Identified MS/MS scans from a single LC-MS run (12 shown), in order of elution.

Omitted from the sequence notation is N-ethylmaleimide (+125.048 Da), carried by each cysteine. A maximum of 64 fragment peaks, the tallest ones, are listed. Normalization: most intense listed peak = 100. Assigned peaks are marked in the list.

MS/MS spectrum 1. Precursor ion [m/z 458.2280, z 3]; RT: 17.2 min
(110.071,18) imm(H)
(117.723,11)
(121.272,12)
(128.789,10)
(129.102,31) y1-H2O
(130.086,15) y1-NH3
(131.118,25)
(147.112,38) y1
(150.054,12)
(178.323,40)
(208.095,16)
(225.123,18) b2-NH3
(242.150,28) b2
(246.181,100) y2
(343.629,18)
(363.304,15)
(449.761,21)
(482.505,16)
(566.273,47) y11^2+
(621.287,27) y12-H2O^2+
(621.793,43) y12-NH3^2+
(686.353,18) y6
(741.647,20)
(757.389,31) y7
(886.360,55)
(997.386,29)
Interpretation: LQDSTAAHTSDVK (prob. 90%)
Modifications: none | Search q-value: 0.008

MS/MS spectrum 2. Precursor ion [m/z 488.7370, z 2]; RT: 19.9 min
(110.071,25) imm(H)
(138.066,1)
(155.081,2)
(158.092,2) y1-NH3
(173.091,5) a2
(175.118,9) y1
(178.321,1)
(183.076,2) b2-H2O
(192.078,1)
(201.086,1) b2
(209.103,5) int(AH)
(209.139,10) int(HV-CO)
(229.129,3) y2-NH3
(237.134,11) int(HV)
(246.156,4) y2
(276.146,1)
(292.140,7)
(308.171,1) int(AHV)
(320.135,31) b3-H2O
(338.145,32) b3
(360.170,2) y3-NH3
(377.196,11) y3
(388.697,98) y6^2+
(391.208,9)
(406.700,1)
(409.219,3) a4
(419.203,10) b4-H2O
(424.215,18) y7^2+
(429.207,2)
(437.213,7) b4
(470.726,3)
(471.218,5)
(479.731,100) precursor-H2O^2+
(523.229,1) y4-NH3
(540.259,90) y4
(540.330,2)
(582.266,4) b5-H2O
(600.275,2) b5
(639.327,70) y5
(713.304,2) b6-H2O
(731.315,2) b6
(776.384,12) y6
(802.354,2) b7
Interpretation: EAHVYMAR (prob. 99%)
Modifications: none | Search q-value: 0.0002

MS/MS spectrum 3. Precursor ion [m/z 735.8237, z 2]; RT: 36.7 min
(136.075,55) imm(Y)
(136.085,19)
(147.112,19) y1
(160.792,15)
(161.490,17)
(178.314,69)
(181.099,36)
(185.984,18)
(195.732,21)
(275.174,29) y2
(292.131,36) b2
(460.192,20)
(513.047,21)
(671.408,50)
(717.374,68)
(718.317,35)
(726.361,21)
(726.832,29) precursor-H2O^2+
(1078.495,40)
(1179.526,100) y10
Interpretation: YQTGEDLEEMQK (prob. 90%)
Modifications: none | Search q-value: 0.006

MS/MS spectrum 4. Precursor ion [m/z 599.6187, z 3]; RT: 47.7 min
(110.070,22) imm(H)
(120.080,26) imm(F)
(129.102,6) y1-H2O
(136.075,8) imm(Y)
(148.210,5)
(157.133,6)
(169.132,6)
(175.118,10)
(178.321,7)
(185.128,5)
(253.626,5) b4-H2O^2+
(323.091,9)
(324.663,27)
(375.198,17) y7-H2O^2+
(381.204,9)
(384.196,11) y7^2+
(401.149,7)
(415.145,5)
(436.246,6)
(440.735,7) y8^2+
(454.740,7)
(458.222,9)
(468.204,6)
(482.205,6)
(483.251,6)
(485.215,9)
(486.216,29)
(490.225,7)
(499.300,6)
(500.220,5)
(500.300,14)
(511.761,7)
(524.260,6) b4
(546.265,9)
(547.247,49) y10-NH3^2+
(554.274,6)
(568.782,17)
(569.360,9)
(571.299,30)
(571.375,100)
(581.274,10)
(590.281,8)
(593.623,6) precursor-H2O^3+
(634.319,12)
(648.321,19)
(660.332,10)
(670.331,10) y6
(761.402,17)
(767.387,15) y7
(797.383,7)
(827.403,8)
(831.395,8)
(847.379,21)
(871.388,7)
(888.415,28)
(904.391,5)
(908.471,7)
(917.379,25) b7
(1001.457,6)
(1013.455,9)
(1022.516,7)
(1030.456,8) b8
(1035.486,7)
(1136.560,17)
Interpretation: RGFYYDDLPPHTGMK (prob. 90%)
Modifications: none | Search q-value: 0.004

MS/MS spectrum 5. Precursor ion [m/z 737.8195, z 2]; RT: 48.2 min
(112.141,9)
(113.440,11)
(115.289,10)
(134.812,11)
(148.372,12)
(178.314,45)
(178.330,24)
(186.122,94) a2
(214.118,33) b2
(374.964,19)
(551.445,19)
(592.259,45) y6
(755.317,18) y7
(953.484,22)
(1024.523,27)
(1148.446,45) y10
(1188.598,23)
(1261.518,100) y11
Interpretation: NVLDDYYGGDESK (prob. 90%)
Modifications: none | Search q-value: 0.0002

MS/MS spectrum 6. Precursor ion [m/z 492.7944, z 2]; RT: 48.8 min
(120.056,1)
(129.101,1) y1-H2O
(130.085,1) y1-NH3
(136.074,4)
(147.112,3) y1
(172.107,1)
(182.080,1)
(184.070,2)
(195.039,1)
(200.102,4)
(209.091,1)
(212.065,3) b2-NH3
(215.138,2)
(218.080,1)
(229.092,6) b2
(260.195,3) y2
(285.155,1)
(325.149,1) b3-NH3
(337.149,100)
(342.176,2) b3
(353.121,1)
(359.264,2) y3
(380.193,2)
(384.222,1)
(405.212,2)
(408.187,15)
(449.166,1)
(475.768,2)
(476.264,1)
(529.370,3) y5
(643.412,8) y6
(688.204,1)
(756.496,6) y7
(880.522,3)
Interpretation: NNLNGLVLK (prob. 99%)
Modifications: none | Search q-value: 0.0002

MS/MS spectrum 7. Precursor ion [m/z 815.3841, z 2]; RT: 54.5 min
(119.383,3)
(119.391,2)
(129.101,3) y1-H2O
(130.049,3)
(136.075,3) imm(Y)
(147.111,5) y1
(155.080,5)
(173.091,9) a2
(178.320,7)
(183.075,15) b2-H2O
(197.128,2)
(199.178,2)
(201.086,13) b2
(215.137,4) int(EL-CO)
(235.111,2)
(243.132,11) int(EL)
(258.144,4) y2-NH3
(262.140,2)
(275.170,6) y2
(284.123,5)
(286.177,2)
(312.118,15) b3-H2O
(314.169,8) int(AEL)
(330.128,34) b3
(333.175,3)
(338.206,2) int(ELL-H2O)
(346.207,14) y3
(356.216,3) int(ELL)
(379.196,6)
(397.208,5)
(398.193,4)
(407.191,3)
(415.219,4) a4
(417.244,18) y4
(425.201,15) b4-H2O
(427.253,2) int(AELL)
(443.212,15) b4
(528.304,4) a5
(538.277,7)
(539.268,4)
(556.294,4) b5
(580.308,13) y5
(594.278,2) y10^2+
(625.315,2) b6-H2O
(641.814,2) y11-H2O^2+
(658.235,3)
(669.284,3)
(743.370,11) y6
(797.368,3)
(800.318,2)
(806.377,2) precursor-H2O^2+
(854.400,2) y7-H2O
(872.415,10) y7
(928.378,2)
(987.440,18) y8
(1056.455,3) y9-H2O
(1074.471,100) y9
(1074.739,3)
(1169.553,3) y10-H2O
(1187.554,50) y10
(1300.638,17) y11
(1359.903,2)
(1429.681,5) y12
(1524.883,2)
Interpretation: EAELLSDEYYAAQK (prob. 99%)
Modifications: none | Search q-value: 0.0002

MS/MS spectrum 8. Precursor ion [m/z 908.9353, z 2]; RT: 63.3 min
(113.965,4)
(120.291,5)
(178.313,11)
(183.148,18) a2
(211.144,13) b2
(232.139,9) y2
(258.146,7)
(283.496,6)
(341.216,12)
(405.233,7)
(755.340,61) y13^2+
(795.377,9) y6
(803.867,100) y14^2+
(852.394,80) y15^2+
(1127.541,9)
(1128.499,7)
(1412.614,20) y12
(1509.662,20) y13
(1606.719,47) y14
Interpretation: LPPPPGYANDYVWDGR (prob. 90%)
Modifications: none | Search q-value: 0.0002 | Protein's organism: Rhodotorula toruloides

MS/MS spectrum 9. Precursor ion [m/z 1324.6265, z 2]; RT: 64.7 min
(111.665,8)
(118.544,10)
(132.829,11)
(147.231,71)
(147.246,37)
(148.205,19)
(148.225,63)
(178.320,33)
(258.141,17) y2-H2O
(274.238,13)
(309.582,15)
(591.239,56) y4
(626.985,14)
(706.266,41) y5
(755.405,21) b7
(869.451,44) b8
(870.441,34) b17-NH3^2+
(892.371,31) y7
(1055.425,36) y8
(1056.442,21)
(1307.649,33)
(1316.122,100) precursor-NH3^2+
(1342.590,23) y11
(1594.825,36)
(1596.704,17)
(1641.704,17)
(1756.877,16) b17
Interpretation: GLREGLENPSGPVSSIYSVDSCEK (prob. 90%)
Modifications: only the fixed ones | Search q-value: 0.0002

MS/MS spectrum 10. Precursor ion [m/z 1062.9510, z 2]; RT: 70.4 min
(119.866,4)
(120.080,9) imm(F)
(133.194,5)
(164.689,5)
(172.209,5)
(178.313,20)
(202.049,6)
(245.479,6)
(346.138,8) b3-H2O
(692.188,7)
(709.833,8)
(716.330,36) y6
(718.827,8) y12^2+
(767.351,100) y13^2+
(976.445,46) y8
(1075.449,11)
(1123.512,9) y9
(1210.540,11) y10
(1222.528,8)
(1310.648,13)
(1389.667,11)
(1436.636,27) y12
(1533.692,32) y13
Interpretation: ESFCPPESFPYPSNQRD (prob. 90%)
Modifications: only the fixed ones | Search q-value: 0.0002 | Protein's organism: Rhodotorula toruloides

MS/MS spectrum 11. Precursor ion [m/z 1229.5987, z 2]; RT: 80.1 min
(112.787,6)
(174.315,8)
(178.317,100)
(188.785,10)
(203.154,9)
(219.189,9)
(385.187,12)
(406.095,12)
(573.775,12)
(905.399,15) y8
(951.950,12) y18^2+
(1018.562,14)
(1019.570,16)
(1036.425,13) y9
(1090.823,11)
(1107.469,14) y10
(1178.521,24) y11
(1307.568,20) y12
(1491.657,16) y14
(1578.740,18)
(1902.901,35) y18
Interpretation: VTINQPNLSALEAAMAENEETGR (prob. 90%)
Modifications: none | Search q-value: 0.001 | Protein's organism: Rhodotorula toruloides

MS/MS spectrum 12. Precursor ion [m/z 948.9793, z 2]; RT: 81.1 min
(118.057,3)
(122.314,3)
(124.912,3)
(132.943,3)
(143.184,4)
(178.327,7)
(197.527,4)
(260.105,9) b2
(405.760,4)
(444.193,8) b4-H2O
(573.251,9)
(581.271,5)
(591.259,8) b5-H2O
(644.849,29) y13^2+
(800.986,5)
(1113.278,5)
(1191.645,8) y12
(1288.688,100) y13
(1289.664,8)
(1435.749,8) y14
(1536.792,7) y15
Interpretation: MQTTFPPFATSAVSGLNK (prob. 90%)
Modifications: none | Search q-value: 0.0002

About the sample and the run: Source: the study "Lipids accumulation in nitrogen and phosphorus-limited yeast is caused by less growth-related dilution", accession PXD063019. The study's record names Yarrowia lipolytica and Rhodotorula toruloides. Experimental condition: strain: IFO0880; material: cells; method: label-free data-dependent acquisition, Orbitrap Fusion Lumos. The proteins were cleaved with trypsin. Fragmentation by HCD.